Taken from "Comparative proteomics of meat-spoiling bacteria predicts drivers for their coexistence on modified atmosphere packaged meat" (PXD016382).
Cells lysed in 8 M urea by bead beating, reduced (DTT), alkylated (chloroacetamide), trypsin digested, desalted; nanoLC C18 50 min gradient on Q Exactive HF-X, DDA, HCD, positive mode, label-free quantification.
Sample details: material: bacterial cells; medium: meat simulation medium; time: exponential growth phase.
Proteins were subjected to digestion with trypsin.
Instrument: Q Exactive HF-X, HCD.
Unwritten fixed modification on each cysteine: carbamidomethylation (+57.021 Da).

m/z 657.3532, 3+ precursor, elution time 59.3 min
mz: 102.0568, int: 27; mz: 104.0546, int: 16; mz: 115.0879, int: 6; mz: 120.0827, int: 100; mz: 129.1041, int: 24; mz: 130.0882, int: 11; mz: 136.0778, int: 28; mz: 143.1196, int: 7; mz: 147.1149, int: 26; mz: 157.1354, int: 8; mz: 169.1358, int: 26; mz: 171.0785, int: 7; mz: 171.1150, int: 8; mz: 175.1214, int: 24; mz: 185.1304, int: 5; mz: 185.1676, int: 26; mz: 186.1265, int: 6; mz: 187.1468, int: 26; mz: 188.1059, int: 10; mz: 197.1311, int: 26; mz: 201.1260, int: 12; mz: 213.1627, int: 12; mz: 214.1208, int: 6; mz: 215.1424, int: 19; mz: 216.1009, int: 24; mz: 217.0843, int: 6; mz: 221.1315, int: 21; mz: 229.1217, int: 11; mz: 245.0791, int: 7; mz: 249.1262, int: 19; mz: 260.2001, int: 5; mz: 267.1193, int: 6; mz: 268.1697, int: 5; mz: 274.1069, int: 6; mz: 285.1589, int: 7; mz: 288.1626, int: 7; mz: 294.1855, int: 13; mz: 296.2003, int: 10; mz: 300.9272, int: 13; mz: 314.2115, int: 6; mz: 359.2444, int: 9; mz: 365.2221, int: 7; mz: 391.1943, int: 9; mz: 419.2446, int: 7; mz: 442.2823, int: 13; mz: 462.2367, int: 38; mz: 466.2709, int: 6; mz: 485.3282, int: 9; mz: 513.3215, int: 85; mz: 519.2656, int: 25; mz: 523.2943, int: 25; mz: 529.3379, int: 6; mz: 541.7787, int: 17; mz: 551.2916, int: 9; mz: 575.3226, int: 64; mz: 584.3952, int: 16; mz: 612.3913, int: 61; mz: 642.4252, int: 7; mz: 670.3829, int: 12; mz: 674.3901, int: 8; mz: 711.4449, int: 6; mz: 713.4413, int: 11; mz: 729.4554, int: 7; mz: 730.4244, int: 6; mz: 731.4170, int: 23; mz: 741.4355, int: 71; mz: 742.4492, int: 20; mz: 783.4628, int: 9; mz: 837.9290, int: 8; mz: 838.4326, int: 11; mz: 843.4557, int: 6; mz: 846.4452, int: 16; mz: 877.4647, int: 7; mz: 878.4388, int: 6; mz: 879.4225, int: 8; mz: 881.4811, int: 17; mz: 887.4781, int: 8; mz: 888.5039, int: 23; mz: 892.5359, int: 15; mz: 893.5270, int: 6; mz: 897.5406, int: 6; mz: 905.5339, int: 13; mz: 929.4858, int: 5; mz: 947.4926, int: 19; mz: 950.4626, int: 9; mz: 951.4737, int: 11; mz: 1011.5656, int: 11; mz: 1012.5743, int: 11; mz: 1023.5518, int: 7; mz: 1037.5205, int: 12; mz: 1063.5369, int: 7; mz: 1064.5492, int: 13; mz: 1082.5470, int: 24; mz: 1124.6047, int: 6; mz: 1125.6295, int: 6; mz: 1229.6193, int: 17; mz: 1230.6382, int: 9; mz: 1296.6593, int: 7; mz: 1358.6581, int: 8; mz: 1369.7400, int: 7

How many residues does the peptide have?
It contains 18 residues.

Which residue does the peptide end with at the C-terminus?
The residue is arginine (R).

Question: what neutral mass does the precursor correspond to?
1969.038 Da, obtained as 3 × (m/z − 1.00728).

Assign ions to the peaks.
| m/z | ion |
|---|---|
| 175.1214 | y1 +R |
| 391.1943 | y3 +TD |
| 462.2367 | y4 +A |
| 575.3226 | y5 +I |
| 288.1626 | y5++ |
| 674.3901 | y6 +V |
| 731.4170 | y7 +G |
| 846.4452 | y8 +D |
| 947.4926 | y9 +T |
| 529.3379 | b5 |
| 642.4252 | b6 +L |
| 729.4554 | b7 +S |
| 365.2221 | b7++ |
| 892.5359 | b8 +Y |
| 1023.5518 | b9 +M |
| 1124.6047 | b10 +T |
| 1296.6593 | b12 +DG |
| 929.4858 | y9-H2O |
| 711.4449 | b7-H2O |
| 104.0546 | immonium M |
| 136.0778 | immonium Y |

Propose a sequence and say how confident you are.
1. KLSSILSYMTDGVIATDR [90%]

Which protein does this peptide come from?
histidine kinase (walK, A0A1D2K437, Brochothrix thermosphacta), residues 273 to 290.

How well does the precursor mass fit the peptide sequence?
The deviation from the calculated m/z of 657.3470 is +9.5 ppm.

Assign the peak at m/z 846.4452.
The ion y8 gives the peak at m/z 846.4452; it corresponds to the last 8 residues (DGVIATDR), charge 1+.